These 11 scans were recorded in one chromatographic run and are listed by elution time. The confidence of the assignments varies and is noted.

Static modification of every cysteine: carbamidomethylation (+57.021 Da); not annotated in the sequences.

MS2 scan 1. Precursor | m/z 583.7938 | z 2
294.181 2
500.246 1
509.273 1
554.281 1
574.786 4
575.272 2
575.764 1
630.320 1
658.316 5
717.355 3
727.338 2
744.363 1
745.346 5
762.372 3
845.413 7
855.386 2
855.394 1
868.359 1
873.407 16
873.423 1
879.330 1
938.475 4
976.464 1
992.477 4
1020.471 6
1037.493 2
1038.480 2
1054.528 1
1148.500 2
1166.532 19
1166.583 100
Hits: {"IDRN(+0.98)SASQFK": "high"}
Identified fragments: 294.18 y2, 500.25 b4, 509.27 y4, 574.79 precursor-H2O²⁺, 575.27 precursor-NH3²⁺, 630.32 a6, 658.32 b6, 717.36 a7, 727.34 b7-H2O, 745.35 b7, 845.41 a8, 855.39 b8-H2O, 873.41 b8, 938.48 y8, 992.48 a9, 1020.47 b9, 1166.58 precursor

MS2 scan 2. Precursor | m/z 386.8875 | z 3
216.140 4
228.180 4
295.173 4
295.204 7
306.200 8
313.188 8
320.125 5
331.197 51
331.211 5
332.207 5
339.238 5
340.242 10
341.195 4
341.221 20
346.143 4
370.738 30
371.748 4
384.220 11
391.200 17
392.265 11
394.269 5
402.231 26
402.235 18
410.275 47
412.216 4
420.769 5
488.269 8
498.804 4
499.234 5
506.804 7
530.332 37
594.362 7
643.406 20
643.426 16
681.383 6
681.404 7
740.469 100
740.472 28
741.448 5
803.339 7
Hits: {"FGN(+0.98)VPLKAPSK": "fairly high"}
Identified fragments: 313.19 y3-H2O, 320.13 b3, 331.20 y3, 339.24 int. PLK, 370.74 y7²⁺, 384.22 y4-H2O, 402.24 y4, 410.28 int. PLKA, 530.33 y5, 594.36 int. PLKAPS, 740.47 y7

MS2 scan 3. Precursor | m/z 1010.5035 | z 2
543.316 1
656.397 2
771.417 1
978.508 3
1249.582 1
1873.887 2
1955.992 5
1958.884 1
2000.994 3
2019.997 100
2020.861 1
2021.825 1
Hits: {"KVTVDIN(+0.98)GKVETDM(+15.99)YYK": "fairly high"}
Identified fragments: 543.32 b5, 656.40 b6, 771.42 b7, 1249.58 y10, 1873.89 b16, 2020.00 precursor

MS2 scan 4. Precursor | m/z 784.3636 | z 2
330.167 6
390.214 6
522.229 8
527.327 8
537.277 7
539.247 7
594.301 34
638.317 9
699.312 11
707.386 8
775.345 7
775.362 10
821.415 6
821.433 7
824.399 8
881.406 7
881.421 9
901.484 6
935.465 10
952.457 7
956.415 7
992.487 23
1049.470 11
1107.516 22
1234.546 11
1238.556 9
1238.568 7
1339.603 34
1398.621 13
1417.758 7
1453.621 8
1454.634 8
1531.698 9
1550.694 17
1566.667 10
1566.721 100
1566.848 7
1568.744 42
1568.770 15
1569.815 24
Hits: {"Q(+0.98)VTMN(+0.98)GNNLGFTGGR": "fairly high", "QVTMN(+0.98)GNNLGFTGGR picked at isotope +1": "very low"}
Either deamidation, or the instrument picked a heavier isotope.
Identified fragments (top candidate): 330.17 b3, 390.21 y4, 537.28 y5, 594.30 y6, 707.39 y7, 775.36 precursor-H2O²⁺, 821.43 y8, 935.47 y9, 956.42 b9-H2O, 992.49 y10, 1107.52 y11, 1238.56 y12, 1339.60 y13

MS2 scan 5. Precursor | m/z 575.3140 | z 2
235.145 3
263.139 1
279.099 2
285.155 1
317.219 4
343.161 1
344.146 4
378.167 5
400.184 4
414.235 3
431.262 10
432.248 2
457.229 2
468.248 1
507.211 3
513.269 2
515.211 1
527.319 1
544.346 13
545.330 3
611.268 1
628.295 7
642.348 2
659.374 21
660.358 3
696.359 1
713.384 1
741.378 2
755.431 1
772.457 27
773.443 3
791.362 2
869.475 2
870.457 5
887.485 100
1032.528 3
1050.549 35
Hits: {"VYN(+0.98)LDINGLK": "high"}
Identified fragments: 235.15 a2, 263.14 b2, 279.10 int. YN(+0.98), 285.16 int. ING, 317.22 y3, 343.16 int. DIN, 344.15 int. N(+0.98)LD, 378.17 b3, 400.18 int. DING, 414.24 y4-NH3, 431.26 y4, 457.23 int. N(+0.98)LDI, 507.21 int. YN(+0.98)LD, 527.32 y5-NH3, 544.35 y5, 642.35 y6-NH3, 659.37 y6, 755.43 y7-NH3, 772.46 y7, 869.48 y8-H2O, 870.46 y8-NH3, 887.49 y8, 1050.55 y9

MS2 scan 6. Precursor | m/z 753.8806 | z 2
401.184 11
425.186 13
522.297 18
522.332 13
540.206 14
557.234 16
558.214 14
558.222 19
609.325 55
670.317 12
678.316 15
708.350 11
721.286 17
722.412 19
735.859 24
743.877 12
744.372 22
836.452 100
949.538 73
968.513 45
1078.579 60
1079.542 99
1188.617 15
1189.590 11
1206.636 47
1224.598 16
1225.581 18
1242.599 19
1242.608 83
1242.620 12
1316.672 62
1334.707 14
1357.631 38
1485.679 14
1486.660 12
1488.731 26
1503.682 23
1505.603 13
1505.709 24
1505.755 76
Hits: {"GNQQEINLSFVEK picked at isotope +1": "fairly high"}
Identified fragments: 522.30 y4, 540.21 b5-NH3, 557.23 b5, 609.33 y5, 670.32 b6, 722.41 y6, 744.37 precursor-H2O²⁺, 836.45 y7, 949.54 y8, 1078.58 y9, 1188.62 y10-H2O, 1206.64 y10, 1316.67 y11-H2O, 1334.71 y11, 1505.76 precursor

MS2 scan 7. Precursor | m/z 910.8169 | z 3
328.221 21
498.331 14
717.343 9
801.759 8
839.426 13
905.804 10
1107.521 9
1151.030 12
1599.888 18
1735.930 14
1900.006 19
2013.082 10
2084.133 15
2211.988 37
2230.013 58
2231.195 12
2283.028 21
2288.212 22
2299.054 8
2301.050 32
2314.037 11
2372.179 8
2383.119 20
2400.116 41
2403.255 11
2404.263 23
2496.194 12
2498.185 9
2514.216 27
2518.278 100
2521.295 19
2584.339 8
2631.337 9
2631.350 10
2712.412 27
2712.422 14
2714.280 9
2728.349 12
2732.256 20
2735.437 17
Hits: {"VIDN(+0.98)GFAIYHGPINQNLKFENVVK": "medium", "VIDNGFAIYHGPINQNLKFENVVK picked at isotope +1": "very low"}
Either deamidation, or the instrument picked a heavier isotope.
Identified fragments (top candidate): 328.22 y3-NH3, 801.76 y21³⁺, 1599.89 y14, 1900.01 y16, 2013.08 y17, 2084.13 y18, 2231.20 y19, 2288.21 y20, 2403.26 y21, 2404.26 y21 13C, 2518.28 y22, 2584.34 b23, 2631.35 y23

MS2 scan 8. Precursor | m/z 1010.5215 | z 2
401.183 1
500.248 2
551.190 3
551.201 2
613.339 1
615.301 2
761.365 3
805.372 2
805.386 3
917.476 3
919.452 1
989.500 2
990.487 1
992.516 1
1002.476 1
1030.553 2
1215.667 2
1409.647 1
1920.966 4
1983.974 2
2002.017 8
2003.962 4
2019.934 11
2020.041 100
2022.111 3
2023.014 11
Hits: {"VPTSTEFNILIN(+0.98)NNTVSR": "very low", "VPTSTEFNILINN(+0.98)NTVSR": "very low", "VPTSTEFNILINNN(+0.98)TVSR": "very low"}
The site of the modification is ambiguous.
Identified fragments (top candidate): 615.30 b6, 805.39 y7, 989.50 b9, 1215.67 b11, 1920.97 y17, 2020.04 precursor

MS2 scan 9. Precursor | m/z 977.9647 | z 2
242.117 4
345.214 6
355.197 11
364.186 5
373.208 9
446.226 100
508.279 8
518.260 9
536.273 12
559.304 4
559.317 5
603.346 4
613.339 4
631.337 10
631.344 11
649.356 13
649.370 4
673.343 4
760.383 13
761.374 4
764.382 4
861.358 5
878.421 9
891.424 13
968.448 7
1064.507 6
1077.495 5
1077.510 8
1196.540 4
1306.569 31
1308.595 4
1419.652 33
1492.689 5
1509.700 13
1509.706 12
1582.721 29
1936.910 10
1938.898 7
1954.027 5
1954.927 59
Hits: {"ATSIYLN(+0.98)NWMSNIPDSK": "low", "ATSIYLNN(+0.98)WMSNIPDSK": "low"}
The site of the modification is ambiguous.
Identified fragments (top candidate): 242.12 b3-H2O, 345.21 a4, 355.20 b4-H2O, 364.19 int. SIY, 373.21 b4, 446.23 y4, 508.28 a5, 518.26 b5-H2O, 536.27 b5, 559.30 y5, 631.34 b6-H2O, 649.36 b6, 673.34 y6, 760.38 y7, 764.38 b7, 878.42 b8, 891.42 y8, 1064.51 b9, 1077.51 y9, 1306.57 y11, 1419.65 y12, 1492.69 b13-NH3, 1509.71 b13, 1582.72 y13, 1954.93 precursor

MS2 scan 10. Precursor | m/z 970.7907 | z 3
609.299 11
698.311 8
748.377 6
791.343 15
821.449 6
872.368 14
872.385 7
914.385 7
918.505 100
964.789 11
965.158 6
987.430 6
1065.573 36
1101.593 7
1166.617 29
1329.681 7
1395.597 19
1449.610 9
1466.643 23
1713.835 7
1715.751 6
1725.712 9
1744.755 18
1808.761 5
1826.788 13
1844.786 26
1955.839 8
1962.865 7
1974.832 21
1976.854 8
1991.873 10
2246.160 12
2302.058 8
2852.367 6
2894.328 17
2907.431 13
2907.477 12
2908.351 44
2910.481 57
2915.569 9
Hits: {"KNNGVCIM(+15.99)DFAEANYTFPVINSNFK picked at isotope +1": "fairly high", "KNNGVCIM(+15.99)DFAEAN(+0.98)YTFPVINSNFK": "very low"}
Either deamidation, or the instrument picked a heavier isotope.
Identified fragments (top candidate): 609.30 y5, 698.31 b12²⁺, 821.45 y7, 872.39 b15²⁺, 914.39 b16-NH3²⁺, 918.51 y8, 964.79 precursor-NH3³⁺, 987.43 b17-H2O²⁺, 1065.57 y9, 1166.62 y10, 1329.68 y11, 1395.60 b12, 1449.61 b13-NH3, 1466.64 b13, 1725.71 b15-H2O, 1826.79 b16-H2O, 1844.79 b16, 1974.83 b17-NH3, 1991.87 b17

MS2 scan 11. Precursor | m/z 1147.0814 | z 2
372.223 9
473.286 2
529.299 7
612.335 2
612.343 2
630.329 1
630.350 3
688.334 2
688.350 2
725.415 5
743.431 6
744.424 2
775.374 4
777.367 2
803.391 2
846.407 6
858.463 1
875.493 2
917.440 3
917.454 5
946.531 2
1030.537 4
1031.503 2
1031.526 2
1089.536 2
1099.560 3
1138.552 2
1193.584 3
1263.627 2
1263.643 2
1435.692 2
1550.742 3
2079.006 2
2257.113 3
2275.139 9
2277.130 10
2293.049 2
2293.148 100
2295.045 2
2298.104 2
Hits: {"ITSQVTLN(+0.98)GNAYIAASGCVPQK": "high"}
Identified fragments: 372.22 y3, 529.30 b5, 612.34 b6-H2O, 630.35 b6, 688.35 y6, 725.42 b7-H2O, 743.43 b7, 775.37 y7, 846.41 y8, 858.46 b8, 917.45 y9, 1030.54 y10, 1031.50 y20-NH3²⁺, 1138.55 precursor-NH3²⁺, 1193.58 y11, 1263.63 b12, 1435.69 y14, 1550.74 y15, 2079.01 y20, 2293.15 precursor

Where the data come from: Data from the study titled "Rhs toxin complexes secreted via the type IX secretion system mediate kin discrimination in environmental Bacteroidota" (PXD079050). Species sampled: Chryseobacterium nematophagum. Recorded for this sample: material: culture supernatant (secreted proteins); genotype: wild type; time: overnight culture; extract: TCA precipitation. The proteins were cleaved with trypsin. The data come from timsTOF HT.